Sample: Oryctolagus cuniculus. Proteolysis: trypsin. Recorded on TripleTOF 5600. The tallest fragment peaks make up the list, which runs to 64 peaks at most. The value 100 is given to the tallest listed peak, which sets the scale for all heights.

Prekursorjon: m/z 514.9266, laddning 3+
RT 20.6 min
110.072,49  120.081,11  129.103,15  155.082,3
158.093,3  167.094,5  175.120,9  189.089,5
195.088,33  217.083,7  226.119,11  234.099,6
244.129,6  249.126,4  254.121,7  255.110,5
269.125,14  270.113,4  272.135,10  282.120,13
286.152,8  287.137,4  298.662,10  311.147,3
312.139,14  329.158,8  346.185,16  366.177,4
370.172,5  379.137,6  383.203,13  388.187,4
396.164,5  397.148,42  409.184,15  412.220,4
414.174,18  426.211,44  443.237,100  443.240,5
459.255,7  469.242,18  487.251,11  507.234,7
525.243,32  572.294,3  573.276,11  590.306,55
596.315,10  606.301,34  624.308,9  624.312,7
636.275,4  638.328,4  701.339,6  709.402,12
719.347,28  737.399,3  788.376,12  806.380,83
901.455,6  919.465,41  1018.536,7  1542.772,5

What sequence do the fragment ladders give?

In neutral form, the 3+ precursor at m/z 514.9266 has a mass of 1541.758 Da.

Take water plus a proton (19.018) as the start and read the y series from the C-terminus:
y1 175.120: +156.102 = R
y3 346.185: +171.065 = possibly G + N
y4 443.237: +97.052 = P
y5 590.306: +147.069 = F
y6 719.347: +129.041 = E
y7 806.380: +87.033 = S
y8 919.465: +113.085 = L/I
y9 1018.536: +99.071 = V
Taking the last y ion from MH+ leaves 524.23 = a gap that this step does not resolve

The b ladder begins at 1.007 (a proton) and is read from the N-terminus:
b2 195.088: +194.081 = possibly G + H
b3 282.120: +87.032 = S
b4 397.148: +115.028 = D
b5 525.243: +128.095 = K
b6 624.308: +99.065 = V
b7 737.399: +113.091 = L/I

Combined: [194.081 Da]SDKVLSEFP[171.065 Da]R. These steps give only the mass of each gap. L = Leu or Ile.

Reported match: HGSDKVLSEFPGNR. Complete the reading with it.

194.081: HG, 194.080 by calculation
171.065: GN, 171.064 by calculation
Total: 1541.759 Da calculated, 1541.758 Da from the precursor.

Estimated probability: 99%
Interpreted peaks: 443.24: y4, 806.38: y7, 590.31: y5, 110.07: H immonium, 426.21: y4-NH3, 397.15: b4, 919.47: y8, 606.30: b6-H2O, 195.09: b2, 525.24: b5, 719.35: y6, 469.24: y13 3+, 346.19: y3, 269.13: int. PGN, 282.12: b3, 709.40: a7, 788.38: y7-H2O, 120.08: F immonium, 573.28: y5-NH3, 596.32: a6, 272.14: y2-NH3, 624.31: b6, 175.12: y1, 329.16: y3-NH3, 1018.54: y9, 217.08: int. SE, 507.23: b5-H2O, 901.46: y8-H2O, 701.34: y6-H2O, 244.13: int. DK, 379.14: b4-H2O, 1542.77: parent, 167.09: a2, 189.09: int. SE-CO, 155.08: int. PG, 737.40: b7, 158.09: y1-NH3